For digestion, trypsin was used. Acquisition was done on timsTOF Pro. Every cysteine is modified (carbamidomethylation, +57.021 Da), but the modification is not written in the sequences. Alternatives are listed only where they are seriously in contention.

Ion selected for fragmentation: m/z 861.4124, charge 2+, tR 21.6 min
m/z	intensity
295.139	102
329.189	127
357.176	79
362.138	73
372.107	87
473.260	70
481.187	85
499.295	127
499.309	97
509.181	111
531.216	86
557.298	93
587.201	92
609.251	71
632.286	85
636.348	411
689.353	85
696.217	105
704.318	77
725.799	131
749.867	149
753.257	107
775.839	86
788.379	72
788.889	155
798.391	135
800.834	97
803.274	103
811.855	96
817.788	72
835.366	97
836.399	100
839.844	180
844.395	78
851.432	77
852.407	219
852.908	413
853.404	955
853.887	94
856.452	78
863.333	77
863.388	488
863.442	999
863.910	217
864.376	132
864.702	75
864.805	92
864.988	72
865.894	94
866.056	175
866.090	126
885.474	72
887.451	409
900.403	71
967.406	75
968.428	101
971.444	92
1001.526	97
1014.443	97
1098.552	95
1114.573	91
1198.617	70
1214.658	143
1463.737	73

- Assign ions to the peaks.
  852.908,p-NH3^2
636.348,y6
887.451,y8
852.407,p-H2O^2
329.189,y3
499.295,y5
509.181,b4
835.366,b7
1114.573,y10
481.187,a4
1463.737,y13
788.379,y14-NH3^2

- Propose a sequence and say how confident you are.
  EESYVNLNHHGLGPR
Estimated probability: 99%

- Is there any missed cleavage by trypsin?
  No missed sites.